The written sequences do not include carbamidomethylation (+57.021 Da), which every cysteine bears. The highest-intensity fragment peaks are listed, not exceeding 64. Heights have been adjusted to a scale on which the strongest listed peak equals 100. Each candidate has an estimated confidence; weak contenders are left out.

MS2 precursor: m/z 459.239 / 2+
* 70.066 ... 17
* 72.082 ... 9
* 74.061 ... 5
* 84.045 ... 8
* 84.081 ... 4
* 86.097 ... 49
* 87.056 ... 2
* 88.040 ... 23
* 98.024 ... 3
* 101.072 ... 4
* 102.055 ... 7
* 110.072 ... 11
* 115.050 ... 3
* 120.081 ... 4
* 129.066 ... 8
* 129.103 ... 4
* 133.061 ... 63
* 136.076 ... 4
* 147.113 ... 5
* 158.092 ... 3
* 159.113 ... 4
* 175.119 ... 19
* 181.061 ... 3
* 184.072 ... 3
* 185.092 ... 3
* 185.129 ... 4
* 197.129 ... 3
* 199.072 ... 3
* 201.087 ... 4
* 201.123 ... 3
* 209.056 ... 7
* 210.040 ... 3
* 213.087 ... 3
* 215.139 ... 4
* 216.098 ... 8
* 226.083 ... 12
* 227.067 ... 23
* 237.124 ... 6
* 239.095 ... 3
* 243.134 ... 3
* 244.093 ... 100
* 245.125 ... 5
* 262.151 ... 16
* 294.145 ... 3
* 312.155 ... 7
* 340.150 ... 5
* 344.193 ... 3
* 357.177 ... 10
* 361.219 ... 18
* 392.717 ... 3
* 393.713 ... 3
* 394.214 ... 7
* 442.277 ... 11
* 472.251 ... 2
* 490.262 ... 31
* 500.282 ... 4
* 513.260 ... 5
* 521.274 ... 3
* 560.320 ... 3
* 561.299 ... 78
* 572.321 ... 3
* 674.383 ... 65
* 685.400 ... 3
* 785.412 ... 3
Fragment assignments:
- 175.119: y1 +R
- 262.151: y2 +S
- 361.219: y3 +V
- 490.262: y4 +E
- 561.299: y5 +A
- 674.383: y6 +L
- 244.093: b2 +DQ
- 357.177: b3 +L
- 158.092: y1-NH3
- 245.125: y2-NH3
- 344.193: y3-NH3
- 472.251: y4-H2O
- 237.124: y4-NH3^2+
- 785.412: y7-NH3
- 392.717: y7-H2O^2+
- 226.083: b2-H2O
- 227.067: b2-NH3
- 340.150: b3-NH3
- 88.040: a1
- 216.098: a2
- 185.129: int(LA)
- 201.087: int(AE)
- 72.082: Imm-V
- 84.045: Imm-E-H2O
- 86.097: Imm-L/I
- 101.072: Imm-Q
- 102.055: Imm-E
Assignment: DQLAEVSR
How sure: very high, 99%
PTMs: none
Molecular formula: C37H64N12O15
Calculated mass: 916.4614 Da
Share of listed intensity explained: 70%
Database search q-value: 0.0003
Order not shown by the fragments: D1-Q2

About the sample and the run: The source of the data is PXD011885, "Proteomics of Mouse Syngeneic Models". Sample species: Mus musculus. Ten commonly used mouse syngeneic tumor models were characterised by proteomics, alongside genomics and transcriptomics, to compare them with human tumors for immuno-oncology model selection. Cells grown in vitro and tumors grown in immunocompetent strain-matched mice were split into membrane-enriched and soluble fractions. These runs are membrane fractions, one per model. Experimental condition: strain: EMT6; tumor type: breast cancer; extract: membrane-enriched fraction. The proteins had been digested by trypsin. Spectra were recorded on Q Exactive using HCD fragmentation.